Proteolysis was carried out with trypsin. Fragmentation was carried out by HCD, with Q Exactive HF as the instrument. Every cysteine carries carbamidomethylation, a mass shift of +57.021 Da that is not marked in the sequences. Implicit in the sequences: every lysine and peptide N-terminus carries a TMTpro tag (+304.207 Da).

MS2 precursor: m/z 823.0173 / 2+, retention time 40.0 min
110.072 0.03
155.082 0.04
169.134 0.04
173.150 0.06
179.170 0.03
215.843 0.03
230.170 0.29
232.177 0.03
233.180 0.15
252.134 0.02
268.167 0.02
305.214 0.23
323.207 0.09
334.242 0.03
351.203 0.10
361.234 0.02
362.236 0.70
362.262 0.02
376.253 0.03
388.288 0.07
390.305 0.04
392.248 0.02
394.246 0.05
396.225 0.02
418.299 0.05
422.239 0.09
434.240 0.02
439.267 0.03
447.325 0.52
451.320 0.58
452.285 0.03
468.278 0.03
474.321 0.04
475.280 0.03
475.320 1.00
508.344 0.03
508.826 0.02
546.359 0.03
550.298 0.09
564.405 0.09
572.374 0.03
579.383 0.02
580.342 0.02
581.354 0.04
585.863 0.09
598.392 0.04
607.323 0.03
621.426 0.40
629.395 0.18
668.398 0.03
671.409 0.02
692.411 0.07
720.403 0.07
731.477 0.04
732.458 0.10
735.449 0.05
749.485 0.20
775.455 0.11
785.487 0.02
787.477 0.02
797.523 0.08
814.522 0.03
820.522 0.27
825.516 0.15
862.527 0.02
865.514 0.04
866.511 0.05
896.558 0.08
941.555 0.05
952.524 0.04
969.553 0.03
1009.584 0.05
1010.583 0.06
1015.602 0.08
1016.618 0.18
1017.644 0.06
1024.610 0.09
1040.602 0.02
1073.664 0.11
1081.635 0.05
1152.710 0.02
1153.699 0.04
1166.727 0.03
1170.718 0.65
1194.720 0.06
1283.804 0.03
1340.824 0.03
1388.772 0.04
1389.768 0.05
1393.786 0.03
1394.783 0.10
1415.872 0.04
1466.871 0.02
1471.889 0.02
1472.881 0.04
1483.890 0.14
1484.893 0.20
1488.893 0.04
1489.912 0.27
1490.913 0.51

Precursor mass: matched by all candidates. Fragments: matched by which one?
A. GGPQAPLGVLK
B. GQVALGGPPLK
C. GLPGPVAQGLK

C fits best. Matched b and y ion counts: 6 for A, 6 for B and 19 for C.

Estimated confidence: secure
Peak assignments: 451.320 -> y1; 564.405 -> y2; 621.426 -> y3; 749.485 -> y4; 820.522 -> y5; 508.826 -> y7^2; 1073.664 -> y8; 1170.718 -> y9; 585.863 -> y9^2; 1283.804 -> y10; 362.236 -> b1; 475.320 -> b2; 572.374 -> b3; 629.395 -> b4; 825.516 -> b6; 896.558 -> b7; 1024.610 -> b8; 1081.635 -> b9; 1194.720 -> b10; 731.477 -> y4-H2O; 732.458 -> y4-NH3; 1153.699 -> y9-NH3; 334.242 -> a1; 447.325 -> a2; 797.523 -> a6; 1166.727 -> a10; 155.082 -> internal PG; 252.134 -> internal PGP; 268.167 -> internal LPG; 351.203 -> internal PGPV; 396.225 -> internal PVAQ; 422.239 -> internal PGPVA; 550.298 -> internal PGPVAQ; 305.214 -> cleaved tag